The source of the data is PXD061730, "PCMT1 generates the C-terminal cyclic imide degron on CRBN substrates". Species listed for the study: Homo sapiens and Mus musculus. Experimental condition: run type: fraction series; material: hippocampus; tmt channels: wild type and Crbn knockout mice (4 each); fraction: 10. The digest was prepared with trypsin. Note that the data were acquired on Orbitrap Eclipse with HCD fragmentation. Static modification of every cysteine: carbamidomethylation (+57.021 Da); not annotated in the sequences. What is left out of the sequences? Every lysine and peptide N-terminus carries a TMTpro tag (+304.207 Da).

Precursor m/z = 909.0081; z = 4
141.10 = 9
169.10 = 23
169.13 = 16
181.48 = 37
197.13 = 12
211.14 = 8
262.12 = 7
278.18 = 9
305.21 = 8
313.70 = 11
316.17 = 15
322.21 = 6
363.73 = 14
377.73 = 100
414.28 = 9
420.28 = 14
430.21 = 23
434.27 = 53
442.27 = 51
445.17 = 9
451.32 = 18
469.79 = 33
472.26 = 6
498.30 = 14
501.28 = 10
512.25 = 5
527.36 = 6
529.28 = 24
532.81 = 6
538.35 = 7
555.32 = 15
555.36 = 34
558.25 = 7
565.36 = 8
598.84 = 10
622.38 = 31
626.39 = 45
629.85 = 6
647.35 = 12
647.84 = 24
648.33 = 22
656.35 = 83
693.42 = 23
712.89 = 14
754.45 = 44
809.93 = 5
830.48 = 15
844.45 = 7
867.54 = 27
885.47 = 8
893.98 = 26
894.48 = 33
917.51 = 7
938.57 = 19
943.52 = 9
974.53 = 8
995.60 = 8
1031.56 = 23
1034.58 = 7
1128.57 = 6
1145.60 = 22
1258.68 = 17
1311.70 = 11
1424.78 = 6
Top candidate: HIAQLAGNSDLILPVPAFNVINGGSHAGNK 0.99
Calculated mass: 3632.0084 Da | Bond coverage: 24 of 29 | Residues the ladder does not order: I12-P14, P16-A17, F18-V20
Annotation: 451.32: y1, 565.36: y2, 622.38: y3, 693.42: y4, 830.48: y5, 917.51: y6, 974.53: y7, 1031.56: y8, 1145.60: y9, 1258.68: y10, 629.85: y10(2+), 809.93: y13(2+), 893.98: y15(2+), 943.52: y16(2+), 442.27: b1, 555.36: b2, 278.18: b2(2+), 626.39: b3, 313.70: b3(2+), 754.45: b4, 377.73: b4(2+), 867.54: b5, 434.27: b5(2+), 938.57: b6, 469.79: b6(2+), 995.60: b7, 498.30: b7(2+), 555.32: b8(2+), 598.84: b9(2+), 1311.70: b10, 656.35: b10(2+), 1424.78: b11, 712.89: b11(2+), 1128.57: y9-NH3, 885.47: y15-NH3(2+), 647.35: b10-H2O(2+), 647.84: b10-NH3(2+), 414.28: a1, 527.36: a2, 141.10: internal PA-CO, 169.10: internal PA, 169.13: internal PV-CO, 197.13: internal PV, 211.14: internal LP, 262.12: internal FN, 316.17: internal PAF, 430.21: internal PAFN, 529.28: internal PAFNV, 305.21: tag ion, 894.48: y15(2+) iso1